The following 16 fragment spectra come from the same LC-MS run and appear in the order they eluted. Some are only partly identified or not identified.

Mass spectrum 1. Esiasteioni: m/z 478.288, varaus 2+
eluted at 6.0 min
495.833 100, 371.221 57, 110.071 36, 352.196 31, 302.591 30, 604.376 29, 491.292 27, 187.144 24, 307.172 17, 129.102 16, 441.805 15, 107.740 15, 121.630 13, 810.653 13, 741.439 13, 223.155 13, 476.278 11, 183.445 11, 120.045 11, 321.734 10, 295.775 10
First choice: TLHISTRK (confidence 0.90)
Modified residues: none; Calculated monoisotopic mass: 954.5611 Da; Share of listed intensity explained: 46%; Backbone bonds with an ion: 3 of 7
Assignments:
immonium H: 110.071
y1-18: 129.102
a2: 187.144
b3: 352.196
y6^2: 371.221
y4: 491.292
y5: 604.376
y6: 741.439

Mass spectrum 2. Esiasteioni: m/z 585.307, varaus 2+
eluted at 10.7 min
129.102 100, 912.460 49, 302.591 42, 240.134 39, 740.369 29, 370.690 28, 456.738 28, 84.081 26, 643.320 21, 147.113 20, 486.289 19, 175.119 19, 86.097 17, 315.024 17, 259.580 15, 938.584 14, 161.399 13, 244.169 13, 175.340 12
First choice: KEPEAEPEIK (confidence 0.90)
Modified residues: none; Calculated monoisotopic mass: 1168.5976 Da; Share of listed intensity explained: 57%; Backbone bonds with an ion: 3 of 9
Assignments:
immonium K-17: 84.081
immonium L/I: 86.097
y1-18: 129.102
y1: 147.113
b2-18: 240.134
y8^2: 456.738
y4: 486.289
y8: 912.460

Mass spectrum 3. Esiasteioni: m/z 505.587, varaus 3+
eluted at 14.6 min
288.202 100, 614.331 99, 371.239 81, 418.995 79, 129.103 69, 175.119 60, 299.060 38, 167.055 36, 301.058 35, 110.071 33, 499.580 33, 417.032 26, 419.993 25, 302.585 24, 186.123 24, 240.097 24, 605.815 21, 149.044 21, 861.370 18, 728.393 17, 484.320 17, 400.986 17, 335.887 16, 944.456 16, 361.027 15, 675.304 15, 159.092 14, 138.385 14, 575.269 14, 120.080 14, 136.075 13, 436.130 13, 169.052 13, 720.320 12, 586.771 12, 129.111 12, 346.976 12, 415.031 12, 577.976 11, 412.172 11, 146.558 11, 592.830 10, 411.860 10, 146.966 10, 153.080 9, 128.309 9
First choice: QQEGKSEDEIPVR (confidence 0.90)
Modified residues: none; Calculated monoisotopic mass: 1513.7372 Da; Share of listed intensity explained: 23%; Backbone bonds with an ion: 5 of 12
Assignments:
y1: 175.119
y3^2: 186.123
b2-17: 240.097
y3: 371.239
y4: 484.320
parent-18^3: 499.580
y6: 728.393
y8: 944.456

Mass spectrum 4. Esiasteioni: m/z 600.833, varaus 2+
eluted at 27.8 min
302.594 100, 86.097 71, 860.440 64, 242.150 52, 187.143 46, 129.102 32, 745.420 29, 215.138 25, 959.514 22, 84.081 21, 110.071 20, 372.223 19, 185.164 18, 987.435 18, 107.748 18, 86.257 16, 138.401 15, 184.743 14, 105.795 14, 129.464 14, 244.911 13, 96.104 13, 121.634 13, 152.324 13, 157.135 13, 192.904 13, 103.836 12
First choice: GALVDVDEVRK (confidence 0.90)
Modified residues: none; Calculated monoisotopic mass: 1199.6510 Da; Share of listed intensity explained: 41%; Backbone bonds with an ion: 3 of 10
Assignments:
immonium K-17: 84.081
immonium L/I: 86.097
y1-18: 129.102
b3: 242.150
y6: 745.420
y7: 860.440
y8: 959.514

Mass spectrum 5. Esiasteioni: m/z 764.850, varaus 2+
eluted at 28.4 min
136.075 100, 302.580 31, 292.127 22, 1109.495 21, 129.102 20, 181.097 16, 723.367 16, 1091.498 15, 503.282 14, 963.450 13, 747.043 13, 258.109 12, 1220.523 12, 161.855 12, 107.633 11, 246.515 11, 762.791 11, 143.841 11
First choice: AGYQEQEGYENLK (confidence 0.90)
Modified residues: none; Calculated monoisotopic mass: 1527.6842 Da; Share of listed intensity explained: 68%; Backbone bonds with an ion: 4 of 12
Assignments:
y1-18: 129.102
immonium Y: 136.075
QE internal: 258.109
b3: 292.127
y4: 503.282
y6: 723.367
y8-17: 963.450
y9-18: 1091.498
y9: 1109.495
y10-17: 1220.523

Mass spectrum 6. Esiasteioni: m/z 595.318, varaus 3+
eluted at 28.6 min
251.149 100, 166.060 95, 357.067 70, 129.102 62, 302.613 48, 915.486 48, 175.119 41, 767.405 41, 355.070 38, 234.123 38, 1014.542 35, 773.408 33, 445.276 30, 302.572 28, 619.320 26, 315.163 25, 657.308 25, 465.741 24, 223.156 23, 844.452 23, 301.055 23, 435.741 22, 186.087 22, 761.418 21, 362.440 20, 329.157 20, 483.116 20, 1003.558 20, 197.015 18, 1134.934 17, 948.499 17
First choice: IHPDGHLVAAGGVDGQIK (confidence 0.90)
Modified residues: none; Calculated monoisotopic mass: 1782.9377 Da; Share of listed intensity explained: 45%; Backbone bonds with an ion: 7 of 17
Assignments:
y1-18: 129.102
AGG internal: 186.087
a2: 223.156
b2: 251.149
b6^2: 329.157
y4: 445.276
PDGHLV internal: 619.320
b6: 657.308
y16^2: 767.405
y8: 773.408
y9: 844.452
y10: 915.486
y11: 1014.542

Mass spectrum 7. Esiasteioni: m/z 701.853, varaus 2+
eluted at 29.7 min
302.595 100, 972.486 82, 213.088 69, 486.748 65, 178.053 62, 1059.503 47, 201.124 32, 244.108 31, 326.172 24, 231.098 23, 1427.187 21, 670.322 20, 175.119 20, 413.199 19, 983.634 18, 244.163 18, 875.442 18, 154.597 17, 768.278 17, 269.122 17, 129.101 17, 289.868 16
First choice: ETISPGNGQQFPK (confidence 0.90)
Modified residues: none; Calculated monoisotopic mass: 1401.6888 Da; Share of listed intensity explained: 57%; Backbone bonds with an ion: 5 of 12
Assignments:
y1-18: 129.101
IS internal: 201.124
b2-18: 213.088
b2: 231.098
y2: 244.163
PGN internal: 269.122
b3-18: 326.172
b4-18: 413.199
y9^2: 486.748
y8: 875.442
y9: 972.486
y10: 1059.503

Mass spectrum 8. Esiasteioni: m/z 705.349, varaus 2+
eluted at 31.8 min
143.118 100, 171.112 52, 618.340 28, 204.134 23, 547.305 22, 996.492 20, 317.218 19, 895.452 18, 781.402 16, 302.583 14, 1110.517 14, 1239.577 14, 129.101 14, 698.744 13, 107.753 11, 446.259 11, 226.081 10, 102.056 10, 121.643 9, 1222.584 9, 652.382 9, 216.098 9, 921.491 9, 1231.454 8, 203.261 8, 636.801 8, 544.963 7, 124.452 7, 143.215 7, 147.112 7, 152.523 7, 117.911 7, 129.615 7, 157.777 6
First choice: AVENTNYATELGK (confidence 0.99)
Modified residues: none; Calculated monoisotopic mass: 1408.6834 Da; Share of listed intensity explained: 68%; Backbone bonds with an ion: 10 of 12
Assignments:
immonium E: 102.056
y1-18: 129.101
a2: 143.118
y1: 147.112
b2: 171.112
y2: 204.134
NT internal: 216.098
y3: 317.218
y4: 446.259
y5: 547.305
y6: 618.340
y7: 781.402
y8: 895.452
y9: 996.492
y11: 1239.577

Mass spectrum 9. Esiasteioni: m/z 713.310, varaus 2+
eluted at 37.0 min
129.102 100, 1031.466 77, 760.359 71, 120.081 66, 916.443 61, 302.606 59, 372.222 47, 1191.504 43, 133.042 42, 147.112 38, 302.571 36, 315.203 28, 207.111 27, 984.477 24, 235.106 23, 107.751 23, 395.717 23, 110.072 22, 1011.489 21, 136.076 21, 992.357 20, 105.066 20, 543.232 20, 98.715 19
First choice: FSC(cam)DGVC(cam)VEGPAK (confidence 0.99)
Modified residues: carbamidomethylation on C3 and carbamidomethylation on C7; Calculated monoisotopic mass: 1424.6064 Da; Share of listed intensity explained: 67%; Backbone bonds with an ion: 7 of 12
Assignments:
immonium F: 120.081
y1-18: 129.102
immonium C(cam): 133.042
y1: 147.112
a2: 207.111
b2: 235.106
y3: 315.203
y4: 372.222
y7: 760.359
y9: 916.443
y10: 1031.466
y11: 1191.504

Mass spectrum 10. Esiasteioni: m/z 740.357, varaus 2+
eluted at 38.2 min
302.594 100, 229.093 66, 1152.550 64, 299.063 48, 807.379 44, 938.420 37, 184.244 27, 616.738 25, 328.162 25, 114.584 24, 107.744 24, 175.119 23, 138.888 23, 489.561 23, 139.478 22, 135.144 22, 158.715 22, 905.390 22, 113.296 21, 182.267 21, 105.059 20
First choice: NNVTIMTDTTVDR (confidence 0.90)
Modified residues: none; Calculated monoisotopic mass: 1478.7035 Da; Share of listed intensity explained: 37%; Backbone bonds with an ion: 5 of 12
Assignments:
y1: 175.119
b2: 229.093
b3: 328.162
y7: 807.379
y8: 938.420
y10: 1152.550

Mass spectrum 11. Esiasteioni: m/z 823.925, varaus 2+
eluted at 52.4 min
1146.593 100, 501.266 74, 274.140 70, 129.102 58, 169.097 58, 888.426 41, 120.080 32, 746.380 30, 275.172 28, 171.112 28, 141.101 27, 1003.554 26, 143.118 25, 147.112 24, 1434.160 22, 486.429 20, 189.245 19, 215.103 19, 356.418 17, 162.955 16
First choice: AVVDYLDRVDPEAGK (confidence 0.90)
Modified residues: none; Calculated monoisotopic mass: 1645.8312 Da; Share of listed intensity explained: 46%; Backbone bonds with an ion: 4 of 14
Assignments:
y1-18: 129.102
a2: 143.118
y1: 147.112
b2: 171.112
y3: 275.172
y5: 501.266
b10: 1146.593

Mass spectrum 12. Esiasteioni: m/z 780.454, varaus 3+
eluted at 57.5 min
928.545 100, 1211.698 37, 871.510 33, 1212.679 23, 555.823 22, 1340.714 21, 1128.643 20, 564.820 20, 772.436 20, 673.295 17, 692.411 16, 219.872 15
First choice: RFQQVLVKEPSVPETISILR (confidence 0.60)
Assignments:
b9-18^2: 555.823
b9^2: 564.820
b6: 772.436
b7: 871.510
y8: 928.545
b9: 1128.643
y11: 1211.698
y12: 1340.714

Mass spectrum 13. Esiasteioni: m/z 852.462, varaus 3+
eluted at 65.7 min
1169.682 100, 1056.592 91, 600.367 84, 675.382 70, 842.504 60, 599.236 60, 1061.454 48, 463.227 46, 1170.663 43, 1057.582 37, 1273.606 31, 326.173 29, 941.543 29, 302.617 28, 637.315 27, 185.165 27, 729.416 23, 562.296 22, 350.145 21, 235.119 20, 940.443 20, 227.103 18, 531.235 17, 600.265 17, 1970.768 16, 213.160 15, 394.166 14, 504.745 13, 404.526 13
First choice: VLPHDIPGTNNDIIDVLEPEVKK (confidence 0.90)
Modified residues: none; Calculated monoisotopic mass: 2554.3643 Da; Share of listed intensity explained: 66%; Backbone bonds with an ion: 9 of 22
Assignments:
a2: 185.165
b2: 213.160
EP internal: 227.103
PH internal: 235.119
DIP internal: 326.173
PHD internal: 350.145
LPHD internal: 463.227
b5: 562.296
y5: 600.367
b12^2: 637.315
b6: 675.382
y6: 729.416
y7: 842.504
y9: 1056.592
y10: 1169.682
b12: 1273.606

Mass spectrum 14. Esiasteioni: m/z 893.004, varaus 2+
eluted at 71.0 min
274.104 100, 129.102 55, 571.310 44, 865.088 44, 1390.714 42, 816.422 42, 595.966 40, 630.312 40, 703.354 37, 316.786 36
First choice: TGDIKDLIILEEGGIAK (confidence 0.60)
Assignments:
y1-18: 129.102
b3: 274.104
b6: 630.312
y7: 703.354

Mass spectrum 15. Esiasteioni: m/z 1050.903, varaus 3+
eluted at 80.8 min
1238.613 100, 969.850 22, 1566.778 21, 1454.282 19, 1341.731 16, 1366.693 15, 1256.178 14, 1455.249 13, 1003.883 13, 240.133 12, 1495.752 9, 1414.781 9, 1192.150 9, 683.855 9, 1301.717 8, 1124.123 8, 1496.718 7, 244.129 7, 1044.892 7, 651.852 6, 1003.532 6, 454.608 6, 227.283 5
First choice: AATPEGLGAHAVILLAVAEKPFQQATEYVR (confidence 0.90)
Modified residues: none; Calculated monoisotopic mass: 3149.6873 Da; Share of listed intensity explained: 75%; Backbone bonds with an ion: 10 of 29
Assignments:
b3: 244.129
y11^2: 683.855
y27^3: 969.850
y28^3: 1003.532
parent-18^3: 1044.892
y21^2: 1192.150
y10: 1238.613
y23^2: 1256.178
b14: 1301.717
y11: 1366.693
b15: 1414.781
y27^2: 1454.282
y12: 1495.752
y13: 1566.778

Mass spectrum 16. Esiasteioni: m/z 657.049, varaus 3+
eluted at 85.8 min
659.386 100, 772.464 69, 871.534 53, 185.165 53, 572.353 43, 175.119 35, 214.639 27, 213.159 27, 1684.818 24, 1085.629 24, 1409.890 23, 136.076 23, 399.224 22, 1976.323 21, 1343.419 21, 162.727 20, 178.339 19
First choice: VIEGLGTTIDVVLSNGILR (confidence 0.90)
Modified residues: none; Calculated monoisotopic mass: 1968.1255 Da; Share of listed intensity explained: 71%; Backbone bonds with an ion: 8 of 18
Assignments:
y1: 175.119
a2: 185.165
b2: 213.159
b4: 399.224
y5: 572.353
y6: 659.386
y7: 772.464
y8: 871.534
y10: 1085.629

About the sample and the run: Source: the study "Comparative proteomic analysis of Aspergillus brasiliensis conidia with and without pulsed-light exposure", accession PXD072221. In terms of species, the sample is from Aspergillus brasiliensis CBS 101740. Protease used: trypsin. For these measurements the instrument was Q Exactive HF.